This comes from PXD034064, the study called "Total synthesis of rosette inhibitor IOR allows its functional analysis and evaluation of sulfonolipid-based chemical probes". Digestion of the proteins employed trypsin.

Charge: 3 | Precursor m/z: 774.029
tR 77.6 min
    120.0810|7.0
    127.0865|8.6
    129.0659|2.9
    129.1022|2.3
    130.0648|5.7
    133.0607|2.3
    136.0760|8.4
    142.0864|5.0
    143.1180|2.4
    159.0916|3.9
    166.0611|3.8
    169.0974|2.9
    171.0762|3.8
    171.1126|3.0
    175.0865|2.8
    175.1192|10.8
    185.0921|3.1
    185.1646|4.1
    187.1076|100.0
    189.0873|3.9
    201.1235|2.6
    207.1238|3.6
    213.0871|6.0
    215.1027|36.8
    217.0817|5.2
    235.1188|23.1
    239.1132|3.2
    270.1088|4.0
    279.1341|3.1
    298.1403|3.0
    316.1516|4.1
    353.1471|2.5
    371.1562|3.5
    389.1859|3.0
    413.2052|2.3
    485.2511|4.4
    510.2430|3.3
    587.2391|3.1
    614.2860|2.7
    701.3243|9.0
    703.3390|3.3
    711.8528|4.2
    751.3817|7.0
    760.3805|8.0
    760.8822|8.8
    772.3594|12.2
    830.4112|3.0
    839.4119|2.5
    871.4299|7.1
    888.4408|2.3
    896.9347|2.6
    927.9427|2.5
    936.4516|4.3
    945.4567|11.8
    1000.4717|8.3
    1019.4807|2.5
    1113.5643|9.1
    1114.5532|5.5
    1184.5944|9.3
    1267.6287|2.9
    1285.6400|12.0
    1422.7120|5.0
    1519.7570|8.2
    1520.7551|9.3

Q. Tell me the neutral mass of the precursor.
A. The expression (m/z − 1.00728) × 3 evaluates to 2319.065 Da.

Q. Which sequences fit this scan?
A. DVTDPDGTPHTALEVASEYFR, probability 99%

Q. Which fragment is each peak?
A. Imm-F 120.0810; Imm-Y 136.0760; int. VA-CO 143.1180; int. VA 171.1126; y1 175.1192; int. DP-CO 185.0921; a2 187.1076; int. TD-CO 189.0873; int. VT 201.1235; int. PH-CO 207.1238; int. DP 213.0871; b2 215.1027; int. TD 217.0817; int. PH 235.1188; int. HT 239.1132; int. PDG 270.1088; b3-H2O 298.1403; b3 316.1516; int. PDGT 371.1562; int. VTDP 413.2052; y3 485.2511; y4 614.2860; y5 701.3243; y12-NH3(2+) 703.3390; y12(2+) 711.8528; y13-H2O(2+) 751.3817; y13(2+) 760.3805; y13(2+)+i 760.8822; y6 772.3594; y15-H2O(2+) 830.4112; y15(2+) 839.4119; y7 871.4299; y16(2+) 896.9347; y17-H2O(2+) 936.4516; y17(2+) 945.4567; y8 1000.4717; y9 1113.5643; y10 1184.5944; y11-H2O 1267.6287; y11 1285.6400; y12 1422.7120; y13 1519.7570; y13+i 1520.7551

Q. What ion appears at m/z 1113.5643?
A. m/z 1113.5643 is due to y9, that is, the last 9 residues (LEVASEYFR), charge 1+.

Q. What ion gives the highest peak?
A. Assignment for m/z 187.1076: a2, i.e. the first 2 residues (DV), charge 1+, minus CO.